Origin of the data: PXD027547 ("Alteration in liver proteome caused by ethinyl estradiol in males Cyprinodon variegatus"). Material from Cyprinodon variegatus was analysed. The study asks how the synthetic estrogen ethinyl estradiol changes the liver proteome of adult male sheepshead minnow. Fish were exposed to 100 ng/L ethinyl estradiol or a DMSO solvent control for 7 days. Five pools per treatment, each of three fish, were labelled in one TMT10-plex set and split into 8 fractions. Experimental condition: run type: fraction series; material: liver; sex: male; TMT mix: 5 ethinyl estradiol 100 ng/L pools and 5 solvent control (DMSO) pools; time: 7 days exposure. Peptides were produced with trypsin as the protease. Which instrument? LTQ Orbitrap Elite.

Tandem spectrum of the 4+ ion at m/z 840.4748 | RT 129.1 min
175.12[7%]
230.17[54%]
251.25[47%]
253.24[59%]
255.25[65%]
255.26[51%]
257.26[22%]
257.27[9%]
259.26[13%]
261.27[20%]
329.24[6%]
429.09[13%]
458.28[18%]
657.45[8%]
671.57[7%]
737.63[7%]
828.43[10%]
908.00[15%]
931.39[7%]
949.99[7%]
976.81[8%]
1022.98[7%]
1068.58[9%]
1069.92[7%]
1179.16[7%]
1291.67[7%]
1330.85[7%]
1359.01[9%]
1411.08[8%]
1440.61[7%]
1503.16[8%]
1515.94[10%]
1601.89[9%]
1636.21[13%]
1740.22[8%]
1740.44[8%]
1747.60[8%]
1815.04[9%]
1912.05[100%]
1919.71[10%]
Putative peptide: (tmt)-VEPDGTYVK(tmt)PPSSK(tmt)LTYGTMVFVR (fairly confident, 90%)
Formula: C146[13C]12H251N32[15N]3O42S | Calculated monoisotopic mass: 3357.8615 Da | Precursor mass error: +2.6 ppm | Matched intensity: 30% | Neutral mass: 3357.870 Da | Order taken from the database: P3-T6, Y7-K9, P11-V23
Peak labels: y15 (1912.05), whole tag (230.17), b2 (458.28), y14^2 (908.00), b6 (828.43), y1 (175.12), b1 (329.24)